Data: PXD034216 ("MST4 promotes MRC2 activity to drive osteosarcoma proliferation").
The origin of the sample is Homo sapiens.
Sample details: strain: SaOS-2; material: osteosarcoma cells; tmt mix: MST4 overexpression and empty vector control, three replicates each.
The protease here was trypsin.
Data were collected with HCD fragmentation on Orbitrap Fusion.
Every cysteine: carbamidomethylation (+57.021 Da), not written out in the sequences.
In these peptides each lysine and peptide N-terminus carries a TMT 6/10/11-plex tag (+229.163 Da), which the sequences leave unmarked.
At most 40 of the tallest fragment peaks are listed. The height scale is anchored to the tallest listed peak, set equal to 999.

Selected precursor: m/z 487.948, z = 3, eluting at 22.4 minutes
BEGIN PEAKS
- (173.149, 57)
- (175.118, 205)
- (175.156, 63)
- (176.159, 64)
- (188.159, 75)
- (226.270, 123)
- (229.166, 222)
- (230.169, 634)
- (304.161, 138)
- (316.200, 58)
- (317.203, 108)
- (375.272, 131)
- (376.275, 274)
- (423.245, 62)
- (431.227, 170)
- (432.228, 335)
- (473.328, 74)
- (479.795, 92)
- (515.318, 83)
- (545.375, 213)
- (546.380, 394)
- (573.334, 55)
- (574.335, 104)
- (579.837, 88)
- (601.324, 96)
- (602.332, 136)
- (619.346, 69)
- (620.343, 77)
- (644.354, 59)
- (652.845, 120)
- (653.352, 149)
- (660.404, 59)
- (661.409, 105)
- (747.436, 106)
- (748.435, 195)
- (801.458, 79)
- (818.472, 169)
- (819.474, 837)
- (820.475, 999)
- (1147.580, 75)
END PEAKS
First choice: LKEAEEER (85%)
Modifications: only the fixed ones | Theoretical neutral mass: 1460.8241 Da | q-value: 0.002 | Protein: Protein Spindly (SPDL1, Q96EA4) | Observed mass: 1460.822 Da | Residues the ladder does not order: L1-E5
Assignments: 175.12 [y1]; 230.17 [whole tag]; 304.16 [y2]; 515.32 [b5++]; 579.84 [b6++]; 644.35 [b7++]